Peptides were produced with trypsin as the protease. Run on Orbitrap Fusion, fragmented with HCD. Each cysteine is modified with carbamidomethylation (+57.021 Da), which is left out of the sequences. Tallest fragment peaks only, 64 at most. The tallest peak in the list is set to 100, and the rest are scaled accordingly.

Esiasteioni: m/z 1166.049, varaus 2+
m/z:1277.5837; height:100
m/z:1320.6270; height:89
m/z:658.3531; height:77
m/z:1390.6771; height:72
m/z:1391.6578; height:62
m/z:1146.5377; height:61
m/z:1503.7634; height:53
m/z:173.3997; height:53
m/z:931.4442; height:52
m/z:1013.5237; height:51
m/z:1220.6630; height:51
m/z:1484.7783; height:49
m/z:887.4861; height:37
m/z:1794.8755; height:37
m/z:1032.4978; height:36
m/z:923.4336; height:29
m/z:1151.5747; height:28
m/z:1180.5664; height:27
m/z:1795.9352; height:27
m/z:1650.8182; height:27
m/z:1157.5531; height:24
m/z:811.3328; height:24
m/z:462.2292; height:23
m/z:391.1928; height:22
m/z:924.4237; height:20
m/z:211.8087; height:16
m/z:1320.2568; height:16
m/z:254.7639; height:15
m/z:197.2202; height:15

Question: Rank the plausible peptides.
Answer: NTYGTGSFLLMNTGSEPVASER
Posterior probability: 0.99

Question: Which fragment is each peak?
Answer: 391.1928 (y3) | 462.2292 (y4) | 658.3531 (y6) | 931.4442 (y9) | 1032.4978 (y10) | 1146.5377 (y11) | 1277.5837 (y12) | 1390.6771 (y13) | 1503.7634 (y14) | 1650.8182 (y15) | 1794.8755 (y17) | 811.3328 (b8-NH3) | 923.4336 (b9-H2O) | 924.4237 (b9-NH3) | 1157.5531 (parent-NH3(2+))

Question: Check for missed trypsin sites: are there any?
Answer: Zero.

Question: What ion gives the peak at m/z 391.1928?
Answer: The ion observed at m/z 391.1928 is y3. It represents the last 3 residues (SER), charge 1+.

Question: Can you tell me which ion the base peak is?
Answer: The peak at m/z 1277.5837 comes from y12, that is, the last 12 residues (MNTGSEPVASER), charge 1+.